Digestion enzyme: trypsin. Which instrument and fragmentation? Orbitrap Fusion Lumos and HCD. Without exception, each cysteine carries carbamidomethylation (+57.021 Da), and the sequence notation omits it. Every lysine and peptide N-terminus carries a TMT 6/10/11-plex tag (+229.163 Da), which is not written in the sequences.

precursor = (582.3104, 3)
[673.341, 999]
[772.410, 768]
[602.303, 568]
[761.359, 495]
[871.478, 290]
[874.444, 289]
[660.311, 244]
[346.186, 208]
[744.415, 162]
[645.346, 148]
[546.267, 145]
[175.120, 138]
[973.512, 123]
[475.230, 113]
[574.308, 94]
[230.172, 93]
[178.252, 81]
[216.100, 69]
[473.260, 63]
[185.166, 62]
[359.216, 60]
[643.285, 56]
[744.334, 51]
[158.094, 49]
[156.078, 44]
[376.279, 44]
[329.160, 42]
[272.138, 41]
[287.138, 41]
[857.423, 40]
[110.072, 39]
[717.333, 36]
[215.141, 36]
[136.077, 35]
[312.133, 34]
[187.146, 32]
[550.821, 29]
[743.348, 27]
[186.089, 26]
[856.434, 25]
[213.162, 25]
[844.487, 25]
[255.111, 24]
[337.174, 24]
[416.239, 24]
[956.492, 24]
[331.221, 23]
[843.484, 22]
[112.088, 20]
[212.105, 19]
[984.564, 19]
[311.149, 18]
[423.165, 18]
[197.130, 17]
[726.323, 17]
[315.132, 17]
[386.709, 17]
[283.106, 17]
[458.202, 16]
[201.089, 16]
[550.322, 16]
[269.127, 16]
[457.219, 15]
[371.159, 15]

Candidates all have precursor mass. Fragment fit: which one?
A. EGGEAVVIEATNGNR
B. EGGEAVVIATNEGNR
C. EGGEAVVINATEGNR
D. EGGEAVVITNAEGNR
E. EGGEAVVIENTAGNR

D, peptide EGGEAVVITNAEGNR.

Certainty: 0.99
Assigned peaks:
| m/z | ion |
|---|---|
| 175.120 | y1 |
| 346.186 | y3 |
| 475.230 | y4 |
| 546.267 | y5 |
| 660.311 | y6 |
| 761.359 | y7 |
| 874.444 | y8 |
| 973.512 | y9 |
| 359.216 | b1 |
| 416.239 | b2 |
| 473.260 | b3 |
| 602.303 | b4 |
| 673.341 | b5 |
| 772.410 | b6 |
| 871.478 | b7 |
| 984.564 | b8 |
| 158.094 | y1-NH3 |
| 272.138 | y2-NH3 |
| 329.160 | y3-NH3 |
| 457.219 | y4-H2O |
| 458.202 | y4-NH3 |
| 643.285 | y6-NH3 |
| 743.348 | y7-H2O |
| 744.334 | y7-NH3 |
| 856.434 | y8-H2O |
| 857.423 | y8-NH3 |
| 956.492 | y9-NH3 |
| 331.221 | a1 |
| 574.308 | a4 |
| 645.346 | a5 |
| 744.415 | a6 |
| 843.484 | a7 |
| 185.166 | int VI-CO |
| 186.089 | int NA |
| 187.146 | int IT-CO |
| 197.130 | int IT-H2O |
| 201.089 | int EA |
| 213.162 | int VI |
| 215.141 | int IT |
| 216.100 | int TN |
| 269.127 | int TNA-H2O |
| 287.138 | int TNA |
| 315.132 | int NAE |
| 112.088 | immonium R-NH3 |
| 230.172 | whole tag |